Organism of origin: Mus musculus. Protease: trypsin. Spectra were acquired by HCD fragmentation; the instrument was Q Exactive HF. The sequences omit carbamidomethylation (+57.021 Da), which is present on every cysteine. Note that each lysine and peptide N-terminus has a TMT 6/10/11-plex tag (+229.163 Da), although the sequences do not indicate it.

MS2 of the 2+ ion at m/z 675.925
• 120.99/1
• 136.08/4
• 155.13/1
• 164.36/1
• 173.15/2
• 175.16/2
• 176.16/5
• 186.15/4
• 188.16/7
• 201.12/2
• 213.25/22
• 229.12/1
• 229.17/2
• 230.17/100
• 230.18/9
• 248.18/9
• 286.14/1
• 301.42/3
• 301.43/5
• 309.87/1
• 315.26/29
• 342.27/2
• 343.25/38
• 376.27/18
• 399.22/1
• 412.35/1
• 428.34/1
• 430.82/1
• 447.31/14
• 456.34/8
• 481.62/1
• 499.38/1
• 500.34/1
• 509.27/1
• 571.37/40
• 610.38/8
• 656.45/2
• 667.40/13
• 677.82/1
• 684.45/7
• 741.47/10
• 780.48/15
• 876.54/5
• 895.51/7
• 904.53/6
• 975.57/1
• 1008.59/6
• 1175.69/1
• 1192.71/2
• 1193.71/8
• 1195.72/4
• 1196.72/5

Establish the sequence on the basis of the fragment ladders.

Precursor (2+) at m/z 675.925: neutral mass 1349.835 Da.

y series, C-terminal residue first, counted from water plus a proton (19.018):
y1 376.27: +357.25 = K(+229.16)
y2 447.31: +71.04 = A
y3 610.38: +163.07 = Y
y4 667.40: +57.02 = G
y5 780.48: +113.08 = L/I
y6 895.51: +115.03 = D
y7 1008.59: +113.08 = L/I
Remaining mass between the last y ion and MH+: 342.25 = L/I with the terminal +229.16

b-ion series, N-terminus onward, starting at 1.007 (a proton):
b1 343.25: +342.24 = L/I with the terminal +229.16
b2 456.34: +113.09 = L/I
b3 571.37: +115.03 = D
b4 684.45: +113.08 = L/I
b5 741.47: +57.02 = G
b6 904.53: +163.06 = Y
b7 975.57: +71.04 = A
Between the last b ion and the whole peptide (MH+ - H2O): 357.26 = K(+229.16)

So the match is IIDLGYAK, and its mass works out to 1349.832 Da. The ladders do not distinguish L from I.

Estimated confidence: confident, 99%
Ions assigned: 376.27 (y1), 447.31 (y2), 610.38 (y3), 667.40 (y4), 780.48 (y5), 895.51 (y6), 1008.59 (y7), 343.25 (b1), 456.34 (b2), 571.37 (b3), 684.45 (b4), 741.47 (b5), 904.53 (b6), 975.57 (b7), 315.26 (a1), 428.34 (a2), 656.45 (a4), 876.54 (a6), 201.12 (ID-CO internal), 229.12 (ID internal), 286.14 (DLG internal), 399.22 (IDLG internal), 136.08 (imm. Y), 230.17 (intact tag)